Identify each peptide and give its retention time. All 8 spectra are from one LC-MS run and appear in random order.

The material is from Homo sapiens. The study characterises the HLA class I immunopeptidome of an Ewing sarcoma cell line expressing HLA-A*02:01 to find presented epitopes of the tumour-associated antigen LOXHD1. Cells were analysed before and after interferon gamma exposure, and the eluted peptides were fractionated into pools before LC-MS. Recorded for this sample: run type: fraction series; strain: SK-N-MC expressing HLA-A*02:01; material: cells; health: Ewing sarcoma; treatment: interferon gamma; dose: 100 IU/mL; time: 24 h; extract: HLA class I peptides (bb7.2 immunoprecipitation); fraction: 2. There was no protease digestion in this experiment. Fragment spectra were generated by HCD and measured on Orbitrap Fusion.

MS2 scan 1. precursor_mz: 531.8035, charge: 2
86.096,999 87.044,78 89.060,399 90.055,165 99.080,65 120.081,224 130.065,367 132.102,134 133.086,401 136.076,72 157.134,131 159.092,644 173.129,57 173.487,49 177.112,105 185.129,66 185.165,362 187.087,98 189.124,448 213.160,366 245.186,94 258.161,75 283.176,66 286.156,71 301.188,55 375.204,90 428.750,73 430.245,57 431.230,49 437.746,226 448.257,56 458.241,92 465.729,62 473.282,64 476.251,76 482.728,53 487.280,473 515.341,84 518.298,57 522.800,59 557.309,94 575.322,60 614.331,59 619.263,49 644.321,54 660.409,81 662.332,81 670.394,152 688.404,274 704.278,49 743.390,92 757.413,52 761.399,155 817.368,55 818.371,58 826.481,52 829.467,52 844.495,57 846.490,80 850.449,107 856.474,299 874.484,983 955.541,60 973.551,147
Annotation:
ion	m/z
Imm-L/I	86.096
y1	90.055
Imm-F	120.081
Imm-W	159.092
a2	185.165
y2	189.124
b2	213.160
internal WV-CO	258.161
internal WV	286.156
y3	375.204
internal TGLW	458.241
b5	518.298
prec-H2O^2	522.800
b6-H2O	557.309
b6	575.322
a7	660.409
b7-H2O	670.394
b7	688.404
a8	846.490
y8	850.449
b8-H2O	856.474
b8	874.484
b9-H2O	955.541
b9	973.551
Likeliest peptide: VLFGTGLWVA 99%
RT: 110.4 min

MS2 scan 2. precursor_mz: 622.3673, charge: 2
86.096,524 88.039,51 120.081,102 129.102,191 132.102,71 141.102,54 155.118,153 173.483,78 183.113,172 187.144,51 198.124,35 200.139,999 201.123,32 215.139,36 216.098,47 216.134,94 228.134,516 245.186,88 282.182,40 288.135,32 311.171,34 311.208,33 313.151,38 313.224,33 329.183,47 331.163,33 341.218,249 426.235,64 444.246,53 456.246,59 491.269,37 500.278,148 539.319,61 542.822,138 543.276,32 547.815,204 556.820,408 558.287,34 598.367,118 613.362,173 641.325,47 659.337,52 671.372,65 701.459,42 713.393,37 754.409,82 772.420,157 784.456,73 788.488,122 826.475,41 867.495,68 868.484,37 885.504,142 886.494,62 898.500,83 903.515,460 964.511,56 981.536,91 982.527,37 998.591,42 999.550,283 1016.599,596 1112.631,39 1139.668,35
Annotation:
ion	m/z
Imm-L/I	86.096
Imm-D	88.039
y1	132.102
internal TL-CO	187.144
internal SK-H2O	198.124
a2	200.139
internal TL	215.139
internal NT	216.098
internal SK	216.134
b2	228.134
y2	245.186
internal INT-H2O	311.171
internal DSK-H2O	313.151
a3	313.224
internal INT	329.183
internal DSK	331.163
b3	341.218
internal LDSK	444.246
b4	456.246
b9-H2O^2	491.269
b9^2	500.278
b5	543.276
b10-H2O^2	547.815
b10^2	556.820
prec-H2O^2	613.362
b6	671.372
y6	701.459
b7	784.456
y7	788.488
y8-H2O	885.504
y8-NH3	886.494
b8	898.500
y8	903.515
b9-H2O	981.536
b9-NH3	982.527
y9-H2O	998.591
b9	999.550
y9	1016.599
b10	1112.631
Likeliest peptide: NLLDSKINTLL 99%
RT: 87.4 min

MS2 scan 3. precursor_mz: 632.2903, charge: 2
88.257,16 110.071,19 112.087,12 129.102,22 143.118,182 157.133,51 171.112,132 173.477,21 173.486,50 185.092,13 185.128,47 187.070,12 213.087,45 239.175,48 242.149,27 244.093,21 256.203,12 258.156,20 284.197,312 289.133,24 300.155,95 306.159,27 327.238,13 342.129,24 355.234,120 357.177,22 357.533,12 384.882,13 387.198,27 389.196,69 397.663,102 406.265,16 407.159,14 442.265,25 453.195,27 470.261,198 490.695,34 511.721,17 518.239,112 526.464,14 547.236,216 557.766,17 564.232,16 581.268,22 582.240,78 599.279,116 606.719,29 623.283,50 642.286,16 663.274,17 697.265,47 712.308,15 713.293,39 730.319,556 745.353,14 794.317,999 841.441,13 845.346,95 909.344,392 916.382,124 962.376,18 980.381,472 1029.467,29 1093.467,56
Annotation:
ion	m/z
Imm-R-NH3	112.087
a2	143.118
internal IA-CO	157.133
b2	171.112
internal DP-CO	185.092
internal IA	185.128
internal AD	187.070
internal DP	213.087
a3	256.203
b3	284.197
y2-NH3	289.133
internal IAD	300.155
y2	306.159
a4	327.238
internal PDE	342.129
b4	355.234
y3-CH4SO	389.196
y6^2	397.663
a5	442.265
y3	453.195
b5	470.261
y8^2	490.695
y4-CH4SO	518.239
y9^2	547.236
b10^2	557.766
y4-H2O	564.232
y4	582.240
prec-H2O^2	623.283
y5	697.265
y6-CH4SO	730.319
y6	794.317
y7-CH4SO	845.346
y7	909.344
y8-CH4SO	916.382
y8-H2O	962.376
y8	980.381
y9-CH4SO	1029.467
y9	1093.467
Likeliest peptide: GLIADPDEM[Oxidation]RM 99%
RT: 52.9 min

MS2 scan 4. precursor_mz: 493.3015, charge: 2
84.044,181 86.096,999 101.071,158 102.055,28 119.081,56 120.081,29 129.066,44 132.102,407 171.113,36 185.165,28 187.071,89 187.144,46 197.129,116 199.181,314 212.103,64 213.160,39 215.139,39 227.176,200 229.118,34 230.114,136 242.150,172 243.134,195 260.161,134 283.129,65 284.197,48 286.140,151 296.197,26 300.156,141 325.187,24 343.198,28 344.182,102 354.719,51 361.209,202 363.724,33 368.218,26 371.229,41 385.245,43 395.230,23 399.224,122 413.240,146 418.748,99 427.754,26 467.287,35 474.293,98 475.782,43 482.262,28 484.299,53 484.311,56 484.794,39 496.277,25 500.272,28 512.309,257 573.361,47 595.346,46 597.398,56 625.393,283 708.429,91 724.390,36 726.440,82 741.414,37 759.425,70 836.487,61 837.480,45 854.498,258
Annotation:
ion	m/z
Imm-E-H2O	84.044
Imm-L/I	86.096
Imm-Q	101.071
Imm-E	102.055
y1	132.102
internal LG	171.113
internal VL-CO	185.165
internal GE	187.071
internal LT-CO	187.144
internal LT-H2O	197.129
a2	199.181
internal TQ-H2O	212.103
internal VL	213.160
internal LT	215.139
b2	227.176
internal EV	229.118
internal TQ	230.114
y2-H2O	242.150
y2-NH3	243.134
y2	260.161
b3	284.197
internal GEV	286.140
internal LGE	300.156
y3-H2O	343.198
y3-NH3	344.182
y3	361.209
a4	385.245
b4-H2O	395.230
internal LGEV	399.224
b4	413.240
y4	474.293
prec-H2O^2	484.299
a5	484.311
b5	512.309
y5	573.361
a6	597.398
b6	625.393
b7-H2O	708.429
b7	726.440
y7-H2O	741.414
y7	759.425
b8-H2O	836.487
b8-NH3	837.480
b8	854.498
Likeliest peptide: LLGEVLTQL 99%
RT: 98.7 min

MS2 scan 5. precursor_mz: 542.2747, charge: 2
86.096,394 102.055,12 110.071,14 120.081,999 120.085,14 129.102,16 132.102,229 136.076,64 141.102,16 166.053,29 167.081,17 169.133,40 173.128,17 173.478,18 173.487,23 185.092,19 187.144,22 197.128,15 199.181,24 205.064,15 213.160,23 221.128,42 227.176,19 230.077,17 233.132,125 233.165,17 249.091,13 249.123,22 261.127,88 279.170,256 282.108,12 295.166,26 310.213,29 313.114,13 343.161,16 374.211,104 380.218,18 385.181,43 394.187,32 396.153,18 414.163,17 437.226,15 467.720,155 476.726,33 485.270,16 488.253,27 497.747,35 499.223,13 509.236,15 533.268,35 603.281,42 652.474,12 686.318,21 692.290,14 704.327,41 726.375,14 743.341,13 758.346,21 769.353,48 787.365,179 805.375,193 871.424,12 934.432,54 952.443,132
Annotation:
ion	m/z
Imm-L/I	86.096
Imm-F	120.081
y1	132.102
b2-CH4SO	197.128
internal LI-CO	199.181
internal TF-CO	221.128
internal LI	227.176
internal ND	230.077
a2	233.132
internal TF	249.123
b2	261.127
y2	279.170
b3-CH4SO	310.213
internal IND	343.161
b3	374.211
y3	380.218
b4	488.253
prec-H2O^2	533.268
b5	603.281
b6-H2O	686.318
b6	704.327
b7-H2O	787.365
b7	805.375
b8-H2O	934.432
b8	952.443
Likeliest peptide: M[Oxidation]LINDTTFL 99%
RT: 90.4 min

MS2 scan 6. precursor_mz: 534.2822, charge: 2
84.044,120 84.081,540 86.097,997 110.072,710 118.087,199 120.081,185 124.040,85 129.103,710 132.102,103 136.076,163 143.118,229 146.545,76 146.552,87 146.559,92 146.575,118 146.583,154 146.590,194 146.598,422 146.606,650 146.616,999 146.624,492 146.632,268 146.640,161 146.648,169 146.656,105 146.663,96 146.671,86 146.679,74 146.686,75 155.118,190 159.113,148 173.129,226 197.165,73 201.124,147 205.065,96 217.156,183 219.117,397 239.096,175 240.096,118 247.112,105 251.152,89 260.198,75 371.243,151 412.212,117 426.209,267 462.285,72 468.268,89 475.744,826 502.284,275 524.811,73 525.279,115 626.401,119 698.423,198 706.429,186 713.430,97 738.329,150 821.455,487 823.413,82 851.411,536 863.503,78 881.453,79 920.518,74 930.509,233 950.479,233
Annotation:
ion	m/z
Imm-L/I	86.097
y1	118.087
Imm-Y	136.076
y2	217.156
a2	219.117
b2	247.112
b7^2	426.209
b8^2	475.744
prec-CH4SO^2	502.284
prec-H2O^2	525.279
y6	706.429
b6	738.329
y7	821.455
a7	823.413
b7	851.411
y8	920.518
b8	950.479
Likeliest peptide: M[Oxidation]VDGRYLVV 99%
RT: 59.3 min

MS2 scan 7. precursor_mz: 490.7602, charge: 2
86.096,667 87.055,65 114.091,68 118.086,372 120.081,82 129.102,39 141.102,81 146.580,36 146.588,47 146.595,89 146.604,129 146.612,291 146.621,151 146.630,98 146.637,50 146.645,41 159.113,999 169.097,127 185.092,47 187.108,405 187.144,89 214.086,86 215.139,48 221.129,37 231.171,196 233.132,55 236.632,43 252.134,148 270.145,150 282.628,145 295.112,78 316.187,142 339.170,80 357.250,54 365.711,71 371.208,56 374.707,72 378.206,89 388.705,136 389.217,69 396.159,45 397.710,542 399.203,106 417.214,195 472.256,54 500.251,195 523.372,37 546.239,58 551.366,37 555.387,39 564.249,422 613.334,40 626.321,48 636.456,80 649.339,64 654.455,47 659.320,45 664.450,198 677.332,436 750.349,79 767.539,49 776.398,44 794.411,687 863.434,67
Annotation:
ion	m/z
Imm-L/I	86.096
y1	118.086
Imm-F	120.081
a2	159.113
b2-H2O	169.097
b2	187.108
y2	231.171
internal PAT-H2O	252.134
internal PAT	270.145
internal FM[Oxidation]	295.112
y3	378.206
internal TFM[Oxidation]	396.159
internal PATF	417.214
internal PATFM[Oxidation]	564.249
y5	626.321
internal PATFM[Oxidation]L	677.332
b7	750.349
y7-H2O	776.398
y7	794.411
b8	863.434
Likeliest peptide: SVPATFM[Oxidation]LV 99%
RT: 86.6 min

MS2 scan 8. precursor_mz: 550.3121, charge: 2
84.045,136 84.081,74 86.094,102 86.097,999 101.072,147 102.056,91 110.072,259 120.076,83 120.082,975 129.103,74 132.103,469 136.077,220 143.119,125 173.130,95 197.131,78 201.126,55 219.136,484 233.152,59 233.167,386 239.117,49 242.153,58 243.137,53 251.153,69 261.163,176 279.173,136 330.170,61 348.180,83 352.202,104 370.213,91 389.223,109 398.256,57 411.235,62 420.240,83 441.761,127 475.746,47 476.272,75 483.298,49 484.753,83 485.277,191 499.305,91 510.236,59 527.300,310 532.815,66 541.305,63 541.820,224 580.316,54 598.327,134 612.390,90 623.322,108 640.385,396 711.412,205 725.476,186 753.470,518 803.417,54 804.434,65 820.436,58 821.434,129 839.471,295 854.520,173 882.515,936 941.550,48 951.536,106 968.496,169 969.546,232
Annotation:
ion	m/z
Imm-Q-NH3	84.045
Imm-L/I	86.097
Imm-Q	101.072
Imm-H	110.072
Imm-F	120.082
y1	132.103
y2	233.152
a2	233.167
internal HT	239.117
y4^2	242.153
internal LH	251.153
b2	261.163
y3-H2O	352.202
y3	370.213
b3	389.223
y7-H2O^2	411.235
y7^2	420.240
y4	483.298
b4-NH3	485.277
y5-H2O	580.316
y5	598.327
y6	711.412
y7	839.471
Likeliest peptide: FLQIDLHTL 99%
RT: 87.2 min